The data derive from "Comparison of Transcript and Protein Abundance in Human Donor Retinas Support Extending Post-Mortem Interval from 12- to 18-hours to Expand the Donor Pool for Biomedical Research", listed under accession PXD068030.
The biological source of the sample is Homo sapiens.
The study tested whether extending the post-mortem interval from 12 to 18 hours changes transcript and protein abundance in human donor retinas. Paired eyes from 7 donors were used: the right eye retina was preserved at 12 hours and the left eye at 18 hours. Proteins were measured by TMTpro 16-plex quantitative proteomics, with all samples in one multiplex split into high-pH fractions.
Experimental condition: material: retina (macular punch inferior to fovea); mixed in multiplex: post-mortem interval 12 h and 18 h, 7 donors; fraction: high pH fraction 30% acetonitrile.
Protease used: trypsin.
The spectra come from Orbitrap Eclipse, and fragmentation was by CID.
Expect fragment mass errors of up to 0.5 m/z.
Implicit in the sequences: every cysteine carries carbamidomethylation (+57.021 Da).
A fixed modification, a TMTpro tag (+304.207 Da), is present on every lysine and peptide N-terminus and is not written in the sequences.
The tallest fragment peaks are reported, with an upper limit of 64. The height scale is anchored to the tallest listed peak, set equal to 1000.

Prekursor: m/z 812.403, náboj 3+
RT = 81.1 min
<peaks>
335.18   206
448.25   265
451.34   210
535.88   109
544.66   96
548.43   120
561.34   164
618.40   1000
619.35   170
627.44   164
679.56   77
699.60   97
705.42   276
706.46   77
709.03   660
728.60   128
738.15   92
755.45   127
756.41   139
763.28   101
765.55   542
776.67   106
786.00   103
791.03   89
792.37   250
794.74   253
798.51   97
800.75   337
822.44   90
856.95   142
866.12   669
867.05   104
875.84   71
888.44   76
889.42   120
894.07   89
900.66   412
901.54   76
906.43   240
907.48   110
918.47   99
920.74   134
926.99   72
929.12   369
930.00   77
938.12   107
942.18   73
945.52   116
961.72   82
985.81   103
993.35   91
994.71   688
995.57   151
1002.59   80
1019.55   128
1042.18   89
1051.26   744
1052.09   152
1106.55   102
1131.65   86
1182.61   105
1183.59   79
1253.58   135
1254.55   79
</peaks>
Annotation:
  335.18 y(2)
  448.25 y(3)
  561.34 y(4)
  618.40 y(5)
  705.42 y(6)
  792.37 y(7)
  906.43 y(8)
  1019.55 y(9)
  1182.61 y(10)
  755.45 b(4)
  918.47 b(5)
  1106.55 b(7)
  1253.58 b(8)
  709.03 b(9)^2
  765.55 b(10)^2
  822.44 b(11)^2
  866.12 b(12)^2
  938.12 b(14)^2
  994.71 b(15)^2
  1051.26 b(16)^2
  888.44 y(8)-H2O
  889.42 y(8)-NH3
  756.41 b(10)-H2O^2
  856.95 b(12)-H2O^2
  900.66 b(13)-H2O^2
  929.12 b(14)-H2O^2
  1042.18 b(16)-H2O^2
  619.35 y(5) isotope
  706.46 y(6) isotope
  907.48 y(8) isotope
  1183.59 y(10) isotope
  1254.55 b(8) isotope
Possible identities:
1. TYDAYSTFYLNSSGLICR - 0.99
Modified residues: only the fixed ones
Elemental formula: C103[13C]7H164N24[15N]2O34S
Calculated monoisotopic mass: 2434.1800 Da
Protein: Uncharacterized protein C6orf136 (C6orf136, Q5SQH8)
Protein's organism: Homo sapiens
Neutral mass: 2434.187 Da